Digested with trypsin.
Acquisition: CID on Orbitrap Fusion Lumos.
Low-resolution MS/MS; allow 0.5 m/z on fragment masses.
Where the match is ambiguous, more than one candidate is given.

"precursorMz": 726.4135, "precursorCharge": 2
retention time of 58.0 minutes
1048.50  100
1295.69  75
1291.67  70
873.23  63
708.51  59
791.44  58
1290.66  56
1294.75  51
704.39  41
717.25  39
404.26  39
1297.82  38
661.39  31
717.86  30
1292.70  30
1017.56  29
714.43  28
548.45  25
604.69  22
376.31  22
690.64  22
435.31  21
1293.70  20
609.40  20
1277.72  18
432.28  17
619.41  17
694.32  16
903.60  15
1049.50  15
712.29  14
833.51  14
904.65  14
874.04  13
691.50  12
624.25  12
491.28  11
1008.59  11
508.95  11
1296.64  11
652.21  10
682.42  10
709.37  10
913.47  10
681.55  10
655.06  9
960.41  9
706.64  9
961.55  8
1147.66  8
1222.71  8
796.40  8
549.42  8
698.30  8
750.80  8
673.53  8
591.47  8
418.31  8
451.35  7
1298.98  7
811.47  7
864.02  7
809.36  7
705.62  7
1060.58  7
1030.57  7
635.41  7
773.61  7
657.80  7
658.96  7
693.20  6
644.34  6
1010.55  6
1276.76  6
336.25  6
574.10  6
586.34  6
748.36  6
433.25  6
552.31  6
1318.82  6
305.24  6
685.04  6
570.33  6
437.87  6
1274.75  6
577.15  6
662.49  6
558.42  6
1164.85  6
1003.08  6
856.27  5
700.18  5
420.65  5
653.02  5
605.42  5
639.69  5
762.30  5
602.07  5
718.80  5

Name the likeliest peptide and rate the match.
[+304.2071]-VSQATPEFLR
Certainty: secure, 99%

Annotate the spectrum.
a1+ 376.31; b1+ 404.26; y3-NH3+ 418.31; y3+ 435.31; b2+ 491.28; a3+ 591.47; b3+ 619.41; y5-NH3+ 644.34; y5+ 661.39; b4-NH3+ 673.53; precursor-H2O++ 717.25; b5+ 791.44; y7+ 833.51; y8+ 961.55; b7+ 1017.56; y9-H2O+ 1030.57; y9+ 1048.50; y9+ isotope 1049.50; b8-NH3+ 1147.66; b9+ 1277.72

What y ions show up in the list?
y3, y5, y7, y8 and y9.

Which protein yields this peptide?
Protein-associating with the carboxyl-terminal domain of ezrin (SCYL3, Q8IZE3), residues 149 to 158.